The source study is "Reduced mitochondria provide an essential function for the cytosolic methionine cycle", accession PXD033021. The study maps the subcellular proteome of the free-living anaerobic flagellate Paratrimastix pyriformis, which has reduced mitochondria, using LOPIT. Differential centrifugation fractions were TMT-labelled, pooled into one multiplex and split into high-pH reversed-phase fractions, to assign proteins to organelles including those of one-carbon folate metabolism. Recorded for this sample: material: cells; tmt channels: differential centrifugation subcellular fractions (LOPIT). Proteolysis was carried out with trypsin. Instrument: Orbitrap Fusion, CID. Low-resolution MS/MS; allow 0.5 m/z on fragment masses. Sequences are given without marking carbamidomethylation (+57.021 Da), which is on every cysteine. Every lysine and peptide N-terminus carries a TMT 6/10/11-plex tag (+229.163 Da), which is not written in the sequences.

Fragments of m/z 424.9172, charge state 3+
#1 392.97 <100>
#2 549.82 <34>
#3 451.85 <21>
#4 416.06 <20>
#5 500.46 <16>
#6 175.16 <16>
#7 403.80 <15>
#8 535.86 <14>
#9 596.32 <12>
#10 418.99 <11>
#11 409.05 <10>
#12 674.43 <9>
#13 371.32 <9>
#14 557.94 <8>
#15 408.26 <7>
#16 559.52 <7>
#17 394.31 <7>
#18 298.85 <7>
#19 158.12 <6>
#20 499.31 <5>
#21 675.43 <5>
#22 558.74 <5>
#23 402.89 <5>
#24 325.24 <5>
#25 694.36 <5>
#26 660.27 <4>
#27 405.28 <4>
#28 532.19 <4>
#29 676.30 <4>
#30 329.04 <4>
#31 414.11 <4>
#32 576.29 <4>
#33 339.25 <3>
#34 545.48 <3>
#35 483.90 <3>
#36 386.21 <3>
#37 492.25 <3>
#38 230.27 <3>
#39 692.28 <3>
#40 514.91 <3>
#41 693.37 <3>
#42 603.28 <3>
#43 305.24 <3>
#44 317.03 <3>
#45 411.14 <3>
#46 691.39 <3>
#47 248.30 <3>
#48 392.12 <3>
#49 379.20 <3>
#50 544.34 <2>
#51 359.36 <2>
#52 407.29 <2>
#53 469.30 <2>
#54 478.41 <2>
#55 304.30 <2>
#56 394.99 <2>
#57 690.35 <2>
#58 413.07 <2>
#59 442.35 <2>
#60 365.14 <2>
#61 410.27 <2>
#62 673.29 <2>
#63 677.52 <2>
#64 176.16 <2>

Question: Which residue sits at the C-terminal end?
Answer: R, that is, arginine.

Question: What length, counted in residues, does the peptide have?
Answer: Peptide length = 9 residues.

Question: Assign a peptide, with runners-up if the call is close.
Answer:
* RYQPGAPVR, probability 99%

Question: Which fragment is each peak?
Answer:
  175.16 y1
  371.32 y3
  386.21 b1
  416.06 b5^2
  418.99 p-18^3
  442.35 y4
  451.85 b6^2
  499.31 y5
  500.46 b7^2
  549.82 b8^2
  596.32 y6

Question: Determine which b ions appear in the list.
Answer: b1, b5, b6, b7 and b8.

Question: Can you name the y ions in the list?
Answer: y1, y3, y4, y5 and y6.